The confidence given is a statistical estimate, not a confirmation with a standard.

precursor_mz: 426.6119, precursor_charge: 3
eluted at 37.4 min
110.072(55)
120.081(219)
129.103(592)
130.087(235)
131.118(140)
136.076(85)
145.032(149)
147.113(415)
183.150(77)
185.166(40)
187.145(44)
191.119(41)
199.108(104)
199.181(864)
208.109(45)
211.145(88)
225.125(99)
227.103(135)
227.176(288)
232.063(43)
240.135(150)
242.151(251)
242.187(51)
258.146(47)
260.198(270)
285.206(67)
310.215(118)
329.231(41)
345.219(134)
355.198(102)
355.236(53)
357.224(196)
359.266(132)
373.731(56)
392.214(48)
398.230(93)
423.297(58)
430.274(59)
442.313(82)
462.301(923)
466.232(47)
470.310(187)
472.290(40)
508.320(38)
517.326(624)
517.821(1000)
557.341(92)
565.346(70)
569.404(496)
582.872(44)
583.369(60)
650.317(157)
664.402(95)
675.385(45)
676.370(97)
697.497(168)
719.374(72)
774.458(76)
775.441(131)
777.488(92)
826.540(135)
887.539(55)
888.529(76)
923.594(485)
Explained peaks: 129.103: y1-H2O, 130.087: y1-NH3, 147.113: y1, 183.150: int PI-CO, 199.108: int PE-CO, 199.181: a2, 211.145: int PI, 227.103: int PE, 227.176: b2, 240.135: int EK-H2O, 242.151: int LQ, 242.187: y2-H2O, 258.146: int EK, 260.198: y2, 285.206: y5++, 310.215: int PIV, 355.198: int PEK, 355.236: b3, 359.266: y3, 423.297: int PIVL, 462.301: y8++, 517.326: y9-H2O++, 517.821: y9-NH3++, 569.404: y5, 582.872: y10++, 583.369: y10++ 13C, 664.402: int PEKPIV, 697.497: y6, 826.540: y7, 923.594: y8
Peptide: ILQPEKPIVLK (50%) / LLQPEKPIVLK (50%)
Leucine and isoleucine cannot be told apart here.

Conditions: Sample from Homo sapiens. Fragmentation = HCD.